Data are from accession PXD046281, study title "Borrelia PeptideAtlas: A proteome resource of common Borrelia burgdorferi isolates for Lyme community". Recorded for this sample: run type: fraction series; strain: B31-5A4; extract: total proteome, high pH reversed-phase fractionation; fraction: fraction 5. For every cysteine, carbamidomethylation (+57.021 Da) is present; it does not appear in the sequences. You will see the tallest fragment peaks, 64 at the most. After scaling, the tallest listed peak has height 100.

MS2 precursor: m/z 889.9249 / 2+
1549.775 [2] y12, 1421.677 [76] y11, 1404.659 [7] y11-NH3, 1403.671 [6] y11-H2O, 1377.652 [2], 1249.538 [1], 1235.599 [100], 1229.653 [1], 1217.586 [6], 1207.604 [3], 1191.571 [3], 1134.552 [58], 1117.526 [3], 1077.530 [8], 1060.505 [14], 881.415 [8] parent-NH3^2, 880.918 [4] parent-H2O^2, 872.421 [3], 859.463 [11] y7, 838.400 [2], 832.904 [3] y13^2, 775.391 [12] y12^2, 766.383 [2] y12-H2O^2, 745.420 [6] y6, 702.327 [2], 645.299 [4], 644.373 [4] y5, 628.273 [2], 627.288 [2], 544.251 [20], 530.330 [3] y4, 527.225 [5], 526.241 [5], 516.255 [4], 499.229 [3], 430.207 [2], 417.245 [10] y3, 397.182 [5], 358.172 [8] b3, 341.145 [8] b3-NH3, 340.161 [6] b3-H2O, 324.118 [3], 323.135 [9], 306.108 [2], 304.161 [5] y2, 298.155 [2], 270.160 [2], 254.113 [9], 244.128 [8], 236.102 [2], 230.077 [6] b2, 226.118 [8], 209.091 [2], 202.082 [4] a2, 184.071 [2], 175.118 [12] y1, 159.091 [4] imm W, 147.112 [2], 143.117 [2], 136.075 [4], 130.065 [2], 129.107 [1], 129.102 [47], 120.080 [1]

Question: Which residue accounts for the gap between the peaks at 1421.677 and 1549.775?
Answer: The residue matching the gap of 128.098 is lysine (K), residue mass 128.095.

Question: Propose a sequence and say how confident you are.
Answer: NDKW[Oxidation]TGW[Oxidation]NTNILER (99%)

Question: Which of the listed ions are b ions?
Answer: b2 and b3.

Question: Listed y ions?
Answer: y1, y2, y3, y4, y5, y6, y7, y11, y12 and y13.

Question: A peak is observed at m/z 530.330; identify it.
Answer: m/z 530.330 represents y4, namely the last 4 residues (ILER), charge 1+.